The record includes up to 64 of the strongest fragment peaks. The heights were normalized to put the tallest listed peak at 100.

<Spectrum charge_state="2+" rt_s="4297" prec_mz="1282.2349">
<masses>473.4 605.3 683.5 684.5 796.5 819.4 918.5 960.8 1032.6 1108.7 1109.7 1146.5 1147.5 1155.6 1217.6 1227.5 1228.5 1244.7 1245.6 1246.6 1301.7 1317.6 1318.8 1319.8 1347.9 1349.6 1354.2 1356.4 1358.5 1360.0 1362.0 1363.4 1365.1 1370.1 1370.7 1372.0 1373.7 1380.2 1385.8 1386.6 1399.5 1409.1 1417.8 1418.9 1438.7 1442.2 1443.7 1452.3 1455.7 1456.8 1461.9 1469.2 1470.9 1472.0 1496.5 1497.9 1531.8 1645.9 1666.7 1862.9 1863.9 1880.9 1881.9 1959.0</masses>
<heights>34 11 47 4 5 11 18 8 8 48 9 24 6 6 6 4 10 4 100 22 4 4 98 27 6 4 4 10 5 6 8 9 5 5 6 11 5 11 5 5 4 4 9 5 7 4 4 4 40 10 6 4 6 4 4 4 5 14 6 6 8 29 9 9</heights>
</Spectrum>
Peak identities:
| m/z | ion |
|---|---|
| 473.4 | y(2) |
| 605.3 | b(3) |
| 683.5 | y(4) |
| 684.5 | y(4) 13C |
| 796.5 | y(5) |
| 819.4 | b(5) |
| 918.5 | b(6) |
| 1032.6 | b(7) |
| 1108.7 | y(8) |
| 1109.7 | y(8) 13C |
| 1146.5 | b(8) |
| 1147.5 | b(8) 13C |
| 1217.6 | a(9) |
| 1227.5 | b(9)-H2O |
| 1228.5 | b(9)-NH3 |
| 1245.6 | b(9) |
| 1246.6 | b(9) 13C |
| 1301.7 | y(10)-NH3 |
| 1318.8 | y(10) |
| 1319.8 | y(10) 13C |
| 1417.8 | y(11) |
| 1418.9 | y(11) 13C |
| 1438.7 | b(11)-NH3 |
| 1455.7 | b(11) |
| 1456.8 | b(11) 13C |
| 1531.8 | y(12) |
| 1645.9 | y(13) |
| 1666.7 | b(13) |
| 1862.9 | b(15)-H2O |
| 1863.9 | b(15)-NH3 |
| 1880.9 | b(15) |
| 1881.9 | b(15) 13C |
| 1959.0 | y(16) |
Match: (+229.16)-MEDTLVNNVPLPNTLPLPK(+229.16)
Reliability: 0.99
Chemical formula: C110[13C]8H197N25[15N]2O33S | Error: +2.2 ppm | Share of listed intensity explained: 79% | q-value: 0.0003 | From protein: Protein PRRC2C (PRRC2C, Q9Y520) | Protein's organism: Homo sapiens

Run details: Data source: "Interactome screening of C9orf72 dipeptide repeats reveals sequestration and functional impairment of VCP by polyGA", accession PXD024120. The sample was prepared from Homo sapiens. Biotin labelling of BioID2-DPR expressing HEK293T cells, streptavidin bead pull-down, on-bead trypsin digestion, C18 desalting, TMT labelling; 50 cm EASY-spray column, Orbitrap Fusion Lumos, MultiNotch MS3. Experimental condition: strain: HEK293T; material: cells; extract: streptavidin pull-down of biotinylated proteins; mixed conditions: BioID2 alone, BioID2-polyGP, -polyGA, -polyPA, -polyGR, -polyPR, pools. Protease used: trypsin. Fragmentation: CID; instrument: Orbitrap Fusion Lumos. Fragment masses are of low resolution, good to about 0.5 m/z.